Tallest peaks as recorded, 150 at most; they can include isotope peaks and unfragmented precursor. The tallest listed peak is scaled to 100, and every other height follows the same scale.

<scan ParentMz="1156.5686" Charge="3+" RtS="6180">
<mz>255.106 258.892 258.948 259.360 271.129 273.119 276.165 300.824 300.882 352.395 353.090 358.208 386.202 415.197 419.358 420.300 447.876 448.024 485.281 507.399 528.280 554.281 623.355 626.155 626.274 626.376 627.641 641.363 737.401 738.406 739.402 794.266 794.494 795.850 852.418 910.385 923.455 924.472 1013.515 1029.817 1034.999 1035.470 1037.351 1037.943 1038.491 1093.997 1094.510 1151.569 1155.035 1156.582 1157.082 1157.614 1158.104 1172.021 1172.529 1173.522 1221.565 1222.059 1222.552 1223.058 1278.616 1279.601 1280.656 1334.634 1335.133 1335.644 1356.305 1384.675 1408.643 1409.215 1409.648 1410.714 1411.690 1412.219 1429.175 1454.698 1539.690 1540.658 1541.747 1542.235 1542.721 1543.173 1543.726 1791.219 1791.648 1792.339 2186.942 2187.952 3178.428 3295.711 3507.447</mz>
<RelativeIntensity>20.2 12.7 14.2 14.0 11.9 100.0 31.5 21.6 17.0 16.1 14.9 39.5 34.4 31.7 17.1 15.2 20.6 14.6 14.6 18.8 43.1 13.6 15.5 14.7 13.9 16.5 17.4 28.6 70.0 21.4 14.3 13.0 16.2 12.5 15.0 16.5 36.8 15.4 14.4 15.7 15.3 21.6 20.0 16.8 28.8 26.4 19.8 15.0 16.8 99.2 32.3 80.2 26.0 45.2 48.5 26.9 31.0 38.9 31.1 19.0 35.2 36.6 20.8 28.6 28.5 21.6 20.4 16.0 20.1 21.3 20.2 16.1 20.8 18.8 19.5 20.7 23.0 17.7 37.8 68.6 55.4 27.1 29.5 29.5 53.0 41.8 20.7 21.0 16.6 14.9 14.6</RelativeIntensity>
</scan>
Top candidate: ASNLPMSVIIVGVGGADFEAMEQLDADGGPLHTR [0.90]
Mods: none
Elemental formula: C149H239N41O50S2
Precursor error: -0.6 ppm
Explained intensity: 40%
Cleavages seen: 14 of 33
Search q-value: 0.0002
From protein: Copine-1 (CPNE1, Q99829)
Position in protein: 438-471
Precursor neutral mass: 3466.684 Da
Order taken from the database: A1-N3, P5-V8, G12-V13, G14-A20, M21-Q23, P30-H32, T33-R34
Fragment annotation: 255.106 (b_3-H2O), 273.119 (b_3), 276.165 (y_2), 358.208 (a_4), 386.202 (b_4), 415.197 (PMSV internal), 528.280 (PMSVI internal), 623.355 (y_5), 641.363 (PMSVII internal), 737.401 (y_7), 738.406 (y_7 M+1), 852.418 (y_8), 923.455 (y_9), 1038.491 (y_10), 1093.997 (y_21(2+)), 1151.569 (y_11), 1172.021 (y_23(2+)), 1172.529 (y_23(2+) M+1), 1221.565 (y_24(2+)), 1222.059 (y_24(2+) M+1), 1222.552 (y_24(2+) M+2), 1223.058 (y_24(2+) M+3), 1334.634 (y_26(2+)), 1335.133 (y_26(2+) M+1), 1335.644 (y_26(2+) M+2), 1539.690 (y_14), 1541.747 (y_30(2+)), 2186.942 (y_21), 2187.952 (y_21 M+1)

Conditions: Organism of origin: Homo sapiens. Sample conditions: strain: HEK293; material: cell lysate; extract: GFP-Trap affinity pull-down. Digestion of the proteins employed trypsin. Instrument: Q Exactive HF-X; fragmentation: HCD.